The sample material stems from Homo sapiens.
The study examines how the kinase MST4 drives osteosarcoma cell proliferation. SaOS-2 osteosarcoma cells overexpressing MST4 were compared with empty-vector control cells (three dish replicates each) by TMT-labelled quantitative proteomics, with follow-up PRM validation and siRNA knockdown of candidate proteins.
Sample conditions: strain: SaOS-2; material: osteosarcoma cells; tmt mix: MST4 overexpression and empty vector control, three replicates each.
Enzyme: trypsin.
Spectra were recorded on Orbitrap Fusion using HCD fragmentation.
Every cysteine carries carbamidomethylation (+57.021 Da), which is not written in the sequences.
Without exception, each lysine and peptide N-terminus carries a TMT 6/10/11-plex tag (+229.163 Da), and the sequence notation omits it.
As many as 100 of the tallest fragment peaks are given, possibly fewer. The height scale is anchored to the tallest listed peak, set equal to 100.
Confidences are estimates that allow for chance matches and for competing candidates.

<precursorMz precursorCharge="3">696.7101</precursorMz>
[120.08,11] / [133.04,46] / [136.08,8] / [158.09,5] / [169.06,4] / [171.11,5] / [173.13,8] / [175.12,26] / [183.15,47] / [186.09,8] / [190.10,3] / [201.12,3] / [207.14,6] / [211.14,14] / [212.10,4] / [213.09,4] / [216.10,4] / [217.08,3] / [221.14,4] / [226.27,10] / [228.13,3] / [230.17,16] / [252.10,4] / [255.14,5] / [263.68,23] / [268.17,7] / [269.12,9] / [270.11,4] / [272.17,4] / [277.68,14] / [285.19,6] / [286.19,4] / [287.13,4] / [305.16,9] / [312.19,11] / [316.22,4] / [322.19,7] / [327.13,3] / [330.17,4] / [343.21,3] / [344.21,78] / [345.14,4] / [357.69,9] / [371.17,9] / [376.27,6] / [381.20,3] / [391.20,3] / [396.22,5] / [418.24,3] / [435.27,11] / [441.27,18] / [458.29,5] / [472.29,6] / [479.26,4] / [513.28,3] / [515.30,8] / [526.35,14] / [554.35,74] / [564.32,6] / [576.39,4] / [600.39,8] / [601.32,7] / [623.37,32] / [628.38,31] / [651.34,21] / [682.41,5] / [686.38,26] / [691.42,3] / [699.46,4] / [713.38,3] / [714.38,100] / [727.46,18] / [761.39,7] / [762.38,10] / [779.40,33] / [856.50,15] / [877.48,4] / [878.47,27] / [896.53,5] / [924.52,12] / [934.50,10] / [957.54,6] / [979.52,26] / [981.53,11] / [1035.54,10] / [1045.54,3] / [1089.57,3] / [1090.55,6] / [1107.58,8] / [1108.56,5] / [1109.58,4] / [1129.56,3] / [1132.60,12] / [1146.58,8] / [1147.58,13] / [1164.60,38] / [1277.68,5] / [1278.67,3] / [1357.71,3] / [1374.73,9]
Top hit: NPLCPLGQTVQSELFR
Certainty: 99%
Mods: only the fixed ones; Elemental formula: C89[13C]4H151N24[15N]O27S; Error: +2.3 ppm; Intensity explained: 70%; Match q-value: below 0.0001; Protein match: Trafficking protein particle complex subunit 1 (TRAPPC1, Q9Y5R8); Residues: 112-127; Protein's organism: Homo sapiens; Precursor neutral mass: 2087.108 Da; Order not shown by the fragments: none
Fragment annotation: 175.12 y1 | 322.19 y2 | 435.27 y3 | 564.32 y4 | 651.34 y5 | 779.40 y6 | 878.47 y7 | 979.52 y8 | 1107.58 y9 | 1164.60 y10 | 1277.68 y11 | 1374.73 y12 | 344.21 b1 | 441.27 b2 | 554.35 b3 | 714.38 b4 | 924.52 b6 | 981.53 b7 | 158.09 y1-NH3 | 305.16 y2-NH3 | 418.24 y3-NH3 | 761.39 y6-H2O | 762.38 y6-NH3 | 381.20 y6-H2O²⁺ | 1089.57 y9-H2O | 1090.55 y9-NH3 | 1146.58 y10-H2O | 1147.58 y10-NH3 | 1357.71 y12-NH3 | 316.22 a1 | 526.35 a3 | 686.38 a4 | 896.53 a6 | 171.11 internal LG | 173.13 internal TV-CO | 183.15 internal PL-CO | 186.09 internal GQ | 201.12 internal TV | 211.14 internal PL | 216.10 internal QS | 217.08 internal SE | 228.13 internal VQ | 268.17 internal PLG | 269.12 internal GQT-H2O | 287.13 internal GQT | 327.13 internal QSE-H2O | 330.17 internal SEL | 345.14 internal QSE | 371.17 internal PLC | 396.22 internal PLGQ | 120.08 imm. F | 133.04 imm. C(cam) | 230.17 whole tag